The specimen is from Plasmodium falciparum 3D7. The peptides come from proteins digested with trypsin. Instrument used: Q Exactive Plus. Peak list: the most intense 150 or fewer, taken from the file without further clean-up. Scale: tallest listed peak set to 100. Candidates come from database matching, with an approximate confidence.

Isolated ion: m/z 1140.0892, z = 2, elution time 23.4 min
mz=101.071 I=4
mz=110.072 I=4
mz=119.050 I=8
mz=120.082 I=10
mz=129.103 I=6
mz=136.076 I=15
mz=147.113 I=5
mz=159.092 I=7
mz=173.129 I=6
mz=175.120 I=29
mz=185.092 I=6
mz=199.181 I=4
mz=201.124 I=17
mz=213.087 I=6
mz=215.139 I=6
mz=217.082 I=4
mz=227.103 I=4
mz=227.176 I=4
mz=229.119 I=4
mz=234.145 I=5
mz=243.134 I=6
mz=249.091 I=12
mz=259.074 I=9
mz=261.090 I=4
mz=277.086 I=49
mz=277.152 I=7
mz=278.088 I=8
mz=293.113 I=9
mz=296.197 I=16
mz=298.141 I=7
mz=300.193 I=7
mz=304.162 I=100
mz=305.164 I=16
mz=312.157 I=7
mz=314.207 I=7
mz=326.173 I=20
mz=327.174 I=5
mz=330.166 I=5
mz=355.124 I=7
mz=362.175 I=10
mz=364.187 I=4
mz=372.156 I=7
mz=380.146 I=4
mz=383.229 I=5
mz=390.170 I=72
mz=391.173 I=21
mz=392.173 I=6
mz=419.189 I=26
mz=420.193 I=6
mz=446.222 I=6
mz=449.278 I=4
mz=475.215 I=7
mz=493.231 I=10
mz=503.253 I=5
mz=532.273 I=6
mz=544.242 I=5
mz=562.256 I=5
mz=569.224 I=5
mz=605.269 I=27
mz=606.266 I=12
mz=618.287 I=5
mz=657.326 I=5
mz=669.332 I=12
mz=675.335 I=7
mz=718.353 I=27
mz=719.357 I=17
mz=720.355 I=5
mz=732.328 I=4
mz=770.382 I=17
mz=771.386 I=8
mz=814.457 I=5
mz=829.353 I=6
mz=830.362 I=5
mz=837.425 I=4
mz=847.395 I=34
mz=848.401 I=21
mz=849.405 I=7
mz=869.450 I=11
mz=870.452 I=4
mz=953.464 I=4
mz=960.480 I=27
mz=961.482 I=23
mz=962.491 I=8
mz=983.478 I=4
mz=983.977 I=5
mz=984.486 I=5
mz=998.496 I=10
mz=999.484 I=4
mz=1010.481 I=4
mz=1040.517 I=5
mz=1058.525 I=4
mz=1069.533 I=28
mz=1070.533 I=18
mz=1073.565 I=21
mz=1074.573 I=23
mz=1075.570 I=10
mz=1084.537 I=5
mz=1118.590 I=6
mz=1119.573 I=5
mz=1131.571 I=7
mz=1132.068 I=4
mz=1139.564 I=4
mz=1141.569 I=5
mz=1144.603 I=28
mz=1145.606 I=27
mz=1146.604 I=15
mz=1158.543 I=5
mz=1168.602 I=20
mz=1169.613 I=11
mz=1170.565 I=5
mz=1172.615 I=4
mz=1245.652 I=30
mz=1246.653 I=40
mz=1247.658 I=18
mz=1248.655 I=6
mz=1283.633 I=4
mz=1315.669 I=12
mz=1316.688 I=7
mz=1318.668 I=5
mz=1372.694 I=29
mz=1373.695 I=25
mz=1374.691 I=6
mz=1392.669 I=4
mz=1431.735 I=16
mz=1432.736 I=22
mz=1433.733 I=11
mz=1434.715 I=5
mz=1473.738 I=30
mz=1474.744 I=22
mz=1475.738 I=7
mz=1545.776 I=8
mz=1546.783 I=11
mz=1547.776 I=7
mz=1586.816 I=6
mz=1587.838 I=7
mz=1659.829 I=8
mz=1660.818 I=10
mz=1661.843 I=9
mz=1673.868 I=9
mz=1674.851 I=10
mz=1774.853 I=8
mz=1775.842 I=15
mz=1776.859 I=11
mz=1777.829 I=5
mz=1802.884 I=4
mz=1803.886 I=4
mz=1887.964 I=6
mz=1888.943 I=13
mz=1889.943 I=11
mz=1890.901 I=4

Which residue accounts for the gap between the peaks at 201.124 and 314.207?
The interval measures 113.083 and matches leucine or isoleucine (L/I), residue mass 113.084.

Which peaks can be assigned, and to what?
{"175.12": "y1 +R", "304.16": "y2 +E", "419.19": "y3 +D", "532.27": "y4 +L", "669.33": "y5 +H", "770.38": "y6 +T", "869.45": "y7 +V", "998.50": "y8 +E", "1069.53": "y9 +A", "1168.60": "y10 +V", "1315.67": "y11 +F", "1372.69": "y12 +G", "1473.74": "y13 +T", "1586.82": "y14 +L", "1673.87": "y15 +S", "837.43": "y15++", "1802.88": "y16 +E", "983.48": "y17++ +Y", "201.12": "b2 +IS", "314.21": "b3 +L", "296.20": "b3-H2O", "675.34": "b6-H2O", "173.13": "a2", "1131.57": "parent-NH3++", "312.16": "ESL-H2O internal", "330.17": "ESL internal", "364.19": "SLY internal", "380.15": "YES internal", "493.23": "SLYE internal", "110.07": "immonium H", "120.08": "immonium F", "136.08": "immonium Y", "305.16": "y2 iso1", "420.19": "y3 iso1", "771.39": "y6 iso1", "870.45": "y7 iso1", "983.98": "y17++ iso1", "984.49": "y17++ iso2", "1070.53": "y9 iso1", "1132.07": "parent-NH3++ iso1", "1169.61": "y10 iso1", "1373.70": "y12 iso1", "1374.69": "y12 iso2", "1474.74": "y13 iso1", "1475.74": "y13 iso2", "1803.89": "y16 iso1"}

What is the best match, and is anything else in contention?
ISLYESLTGFVAEVTHLDER - secure